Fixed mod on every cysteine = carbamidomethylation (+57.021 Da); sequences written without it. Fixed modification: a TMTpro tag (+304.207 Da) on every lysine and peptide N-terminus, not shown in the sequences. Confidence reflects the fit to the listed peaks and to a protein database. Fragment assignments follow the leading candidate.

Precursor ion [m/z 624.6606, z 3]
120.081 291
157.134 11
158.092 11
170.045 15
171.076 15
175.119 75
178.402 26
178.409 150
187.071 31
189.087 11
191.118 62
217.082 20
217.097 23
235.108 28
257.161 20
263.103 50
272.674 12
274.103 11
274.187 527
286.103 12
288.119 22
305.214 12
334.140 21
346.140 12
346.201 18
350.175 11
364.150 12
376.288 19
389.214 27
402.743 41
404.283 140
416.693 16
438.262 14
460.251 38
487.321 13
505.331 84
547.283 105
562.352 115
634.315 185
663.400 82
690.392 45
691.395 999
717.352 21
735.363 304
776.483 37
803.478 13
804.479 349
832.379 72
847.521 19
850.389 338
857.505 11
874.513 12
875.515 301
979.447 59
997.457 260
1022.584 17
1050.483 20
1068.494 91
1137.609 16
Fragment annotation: 175.12: y1 +R, 274.19: y2 +V, 389.21: y3 +D, 460.25: y4 +A, 547.28: y5 +S, 634.32: y6 +S, 735.36: y7 +T, 850.39: y8 +D, 997.46: y9 +F, 1068.49: y10 +A, 404.28: b1 +V, 505.33: b2 +T, 562.35: b3 +G, 691.40: b4 +E, 804.48: b5 +L, 875.52: b6 +A, 1022.58: b7 +F, 1137.61: b8 +D, 158.09: y1-NH3, 257.16: y2-NH3, 717.35: y7-H2O, 832.38: y8-H2O, 416.69: y8-H2O^2, 979.45: y9-H2O, 1050.48: y10-H2O, 487.32: b2-H2O, 857.51: b6-H2O, 376.29: a1, 663.40: a4, 776.48: a5, 847.52: a6, 171.08: int TS-H2O, 187.07: int GE, 189.09: int TS, 217.08: int DT, 235.11: int FD-CO, 263.10: int FD, 274.10: int SAD, 288.12: int TGE, 334.14: int AFD, 346.14: int FDT-H2O, 364.15: int FDT, 120.08: immonium F, 305.21: cleaved tag
Peptide candidates:
1. VTGELAFDTSSADVR, probability 99%
Theoretical neutral mass: 1870.9597 Da | Error: +0.1 ppm | Intensity explained: 91% | Bonds covered: 14 of 14 | Organism: Homo sapiens | Order not fixed by the main ion series: none

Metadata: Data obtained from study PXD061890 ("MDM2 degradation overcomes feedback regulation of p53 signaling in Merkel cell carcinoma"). Sample origin: Homo sapiens. Proteolysis: trypsin. Instrument: Orbitrap Fusion Lumos, HCD.